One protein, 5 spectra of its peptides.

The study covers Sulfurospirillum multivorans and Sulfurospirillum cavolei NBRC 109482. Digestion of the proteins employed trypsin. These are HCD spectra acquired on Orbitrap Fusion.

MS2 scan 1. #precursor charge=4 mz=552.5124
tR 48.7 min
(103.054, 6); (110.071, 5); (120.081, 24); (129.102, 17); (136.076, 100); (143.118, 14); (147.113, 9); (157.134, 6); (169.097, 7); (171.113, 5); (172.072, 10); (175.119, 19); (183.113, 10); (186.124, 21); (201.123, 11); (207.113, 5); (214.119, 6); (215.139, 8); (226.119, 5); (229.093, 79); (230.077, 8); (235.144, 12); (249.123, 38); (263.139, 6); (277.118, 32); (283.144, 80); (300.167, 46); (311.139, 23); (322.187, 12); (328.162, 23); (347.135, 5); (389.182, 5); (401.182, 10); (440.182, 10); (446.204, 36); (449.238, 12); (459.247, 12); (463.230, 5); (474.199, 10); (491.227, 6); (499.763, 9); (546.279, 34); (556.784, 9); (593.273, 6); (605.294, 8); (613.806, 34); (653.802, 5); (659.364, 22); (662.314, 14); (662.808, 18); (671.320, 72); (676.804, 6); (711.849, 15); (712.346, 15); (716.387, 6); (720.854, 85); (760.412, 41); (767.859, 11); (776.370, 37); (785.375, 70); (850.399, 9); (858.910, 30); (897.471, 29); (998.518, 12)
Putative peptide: GGNVYFEVDNNTHTLSHFR
Conf.: 0.99
Peak assignments:
110.071 → imm H
120.081 → imm F
136.076 → imm Y
172.072 → int. GN
175.119 → y1
183.113 → int. LS-H2O
186.124 → int. NV-CO
201.123 → int. LS
214.119 → int. NV
215.139 → int. TL
229.093 → b3
230.077 → int. DN
235.144 → int. VY-CO
249.123 → int. FE-CO
263.139 → int. VY
277.118 → int. FE
300.167 → a4
311.139 → b4-NH3
322.187 → y2
328.162 → b4
440.182 → int. YFE
449.238 → y7^2
459.247 → y3
463.230 → a5
474.199 → b5-NH3
491.227 → b5
499.763 → y8^2
546.279 → y4
556.784 → y9^2
605.294 → y10-NH3^2
613.806 → y10^2
659.364 → y5
662.314 → y11-H2O^2
662.808 → y11-NH3^2
671.320 → y11^2
711.849 → y12-H2O^2
712.346 → y12-NH3^2
720.854 → y12^2
760.412 → y6
776.370 → y13-H2O^2
785.375 → y13^2
850.399 → y14-NH3^2
858.910 → y14^2
897.471 → y7
998.518 → y8

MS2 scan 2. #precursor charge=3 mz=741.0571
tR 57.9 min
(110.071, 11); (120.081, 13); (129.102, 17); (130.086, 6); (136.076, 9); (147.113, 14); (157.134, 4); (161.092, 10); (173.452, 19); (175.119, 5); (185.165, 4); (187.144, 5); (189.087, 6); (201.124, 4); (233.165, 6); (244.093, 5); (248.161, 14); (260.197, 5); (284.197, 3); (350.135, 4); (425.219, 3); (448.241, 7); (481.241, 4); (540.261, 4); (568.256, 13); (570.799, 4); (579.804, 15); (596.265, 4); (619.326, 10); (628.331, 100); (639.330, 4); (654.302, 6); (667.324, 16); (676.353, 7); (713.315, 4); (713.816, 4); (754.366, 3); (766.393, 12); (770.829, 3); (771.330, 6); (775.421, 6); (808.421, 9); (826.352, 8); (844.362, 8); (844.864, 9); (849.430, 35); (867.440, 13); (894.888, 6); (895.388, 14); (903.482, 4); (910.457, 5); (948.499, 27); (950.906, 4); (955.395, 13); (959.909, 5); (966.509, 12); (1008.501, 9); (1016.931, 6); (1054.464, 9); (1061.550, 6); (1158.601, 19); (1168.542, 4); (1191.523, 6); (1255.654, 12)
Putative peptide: MGEHLVVTVPPGTQVLDAETK
Conf.: 0.99
Peak assignments:
110.071 → imm H
129.102 → y1-H2O
130.086 → y1-NH3
147.113 → y1
201.124 → int. VT
248.161 → y2
425.219 → b8-H2O^2
448.241 → y4
481.241 → int. PPGTQ
540.261 → a5
568.256 → b5
570.799 → y11-H2O^2
579.804 → y11^2
619.326 → y12-H2O^2
628.331 → y12^2
639.330 → a6
667.324 → b6
676.353 → y6
766.393 → b7
775.421 → y7
849.430 → b8-H2O
867.440 → b8
903.482 → y8
948.499 → b9-H2O
966.509 → b9
1061.550 → y10
1158.601 → y11
1255.654 → y12

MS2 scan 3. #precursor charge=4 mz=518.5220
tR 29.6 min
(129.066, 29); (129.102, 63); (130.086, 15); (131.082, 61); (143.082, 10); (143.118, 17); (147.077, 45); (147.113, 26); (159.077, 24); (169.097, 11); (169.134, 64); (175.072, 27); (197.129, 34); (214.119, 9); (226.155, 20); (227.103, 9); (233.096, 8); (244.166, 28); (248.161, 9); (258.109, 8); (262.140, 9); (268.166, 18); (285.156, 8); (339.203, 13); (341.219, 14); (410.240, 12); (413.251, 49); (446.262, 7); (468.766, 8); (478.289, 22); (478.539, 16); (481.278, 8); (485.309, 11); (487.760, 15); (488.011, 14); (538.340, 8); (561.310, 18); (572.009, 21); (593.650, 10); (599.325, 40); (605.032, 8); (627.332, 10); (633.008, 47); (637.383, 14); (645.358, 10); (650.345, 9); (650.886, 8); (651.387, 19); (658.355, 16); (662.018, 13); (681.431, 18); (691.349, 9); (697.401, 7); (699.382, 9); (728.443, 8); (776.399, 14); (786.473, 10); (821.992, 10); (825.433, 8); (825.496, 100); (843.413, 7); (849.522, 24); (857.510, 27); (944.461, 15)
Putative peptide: SSTNQRPEFAQPGRPGLTK
Conf.: 0.99
Peak assignments:
129.102 → y1-H2O
130.086 → y1-NH3
147.077 → a2
147.113 → y1
175.072 → b2
248.161 → y2
258.109 → b3-H2O
268.166 → int. PGL
413.251 → y8^2
468.766 → y9-NH3^2
561.310 → y15^3
599.325 → y16^3
633.008 → y17^3
662.018 → y18^3
699.382 → y13^2
728.443 → y7
825.496 → y8

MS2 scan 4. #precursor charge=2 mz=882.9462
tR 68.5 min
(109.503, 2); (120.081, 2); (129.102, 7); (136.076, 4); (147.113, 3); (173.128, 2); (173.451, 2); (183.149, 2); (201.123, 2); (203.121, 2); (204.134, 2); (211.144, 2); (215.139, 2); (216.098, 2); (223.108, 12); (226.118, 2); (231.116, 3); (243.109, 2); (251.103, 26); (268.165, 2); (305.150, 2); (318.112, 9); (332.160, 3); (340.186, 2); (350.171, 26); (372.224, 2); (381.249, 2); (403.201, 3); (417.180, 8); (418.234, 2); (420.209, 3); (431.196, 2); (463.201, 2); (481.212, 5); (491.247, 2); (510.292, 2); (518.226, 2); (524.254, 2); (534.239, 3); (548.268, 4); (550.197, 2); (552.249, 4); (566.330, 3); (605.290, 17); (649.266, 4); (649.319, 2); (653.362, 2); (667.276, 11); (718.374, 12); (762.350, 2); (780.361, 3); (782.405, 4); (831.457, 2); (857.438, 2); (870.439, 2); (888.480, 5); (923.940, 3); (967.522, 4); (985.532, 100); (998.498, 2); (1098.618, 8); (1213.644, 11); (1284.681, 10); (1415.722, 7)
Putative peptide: SYVMADIPGIIGGASEGK
Conf.: 0.99
Peak assignments:
129.102 → y1-H2O
136.076 → imm Y
147.113 → y1
183.149 → int. IP-CO
203.121 → int. VM-CO
204.134 → y2
211.144 → int. IP
216.098 → int. GAS
223.108 → a2
231.116 → int. VM
251.103 → b2
268.165 → int. IPG
318.112 → int. MAD
332.160 → b3-H2O
350.171 → b3
381.249 → int. IPGI
417.180 → int. VMAD
420.209 → y4
431.196 → int. MADI
463.201 → b4-H2O
481.212 → b4
491.247 → y5
524.254 → a5
534.239 → b5-H2O
548.268 → y6
552.249 → b5
605.290 → y7
649.266 → b6-H2O
667.276 → b6
718.374 → y8
762.350 → b7-H2O
780.361 → b7
831.457 → y9
888.480 → y10
967.522 → y11-H2O
985.532 → y11
1098.618 → y12
1213.644 → y13
1284.681 → y14
1415.722 → y15

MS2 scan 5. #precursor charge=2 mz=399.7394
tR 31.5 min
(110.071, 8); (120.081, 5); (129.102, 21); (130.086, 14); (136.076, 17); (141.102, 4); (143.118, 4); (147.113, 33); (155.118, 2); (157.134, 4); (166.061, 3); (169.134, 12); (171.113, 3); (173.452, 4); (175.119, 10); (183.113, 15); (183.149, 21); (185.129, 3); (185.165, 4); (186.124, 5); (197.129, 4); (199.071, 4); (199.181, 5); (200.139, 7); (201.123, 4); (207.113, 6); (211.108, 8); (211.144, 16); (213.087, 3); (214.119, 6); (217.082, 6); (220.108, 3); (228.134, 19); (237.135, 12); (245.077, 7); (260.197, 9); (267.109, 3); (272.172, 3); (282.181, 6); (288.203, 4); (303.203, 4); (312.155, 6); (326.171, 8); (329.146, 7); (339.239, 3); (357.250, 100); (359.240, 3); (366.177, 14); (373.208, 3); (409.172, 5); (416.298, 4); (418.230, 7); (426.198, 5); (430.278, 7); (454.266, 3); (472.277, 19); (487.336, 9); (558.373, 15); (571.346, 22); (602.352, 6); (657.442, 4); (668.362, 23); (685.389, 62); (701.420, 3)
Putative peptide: INVDPIK
Conf.: 0.99
Peak assignments:
129.102 → y1-H2O
130.086 → y1-NH3
147.113 → y1
183.149 → int. PI-CO
186.124 → int. NV-CO
200.139 → a2
211.108 → b2-NH3
211.144 → int. PI
213.087 → int. DP
214.119 → int. NV
228.134 → b2
260.197 → y2
312.155 → int. VDP
326.171 → int. DPI
329.146 → int. NVD
339.239 → y3-H2O
357.250 → y3
426.198 → int. NVDP
454.266 → y4-H2O
472.277 → y4
571.346 → y5
668.362 → y6-NH3
685.389 → y6
Probably mixed in: VHELSEDEVAAIRK, 4+, precursor 399.72. Ions: b2 237.135, b3 366.177, y3 416.298, y4 487.336, y5 558.373, y6 657.442

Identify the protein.
GTPase Obg (obg, A0AA86AJM4, Sulfurospirillum multivorans).

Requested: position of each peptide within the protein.
GGNVYFEVDNNTHTLSHFR (41-59), MGEHLVVTVPPGTQVLDAETK (81-101), SSTNQRPEFAQPGRPGLTK (131-149), SYVMADIPGIIGGASEGK (207-224), INVDPIK (345-351).

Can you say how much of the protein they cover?
84 of 368 amino acid residues (23%).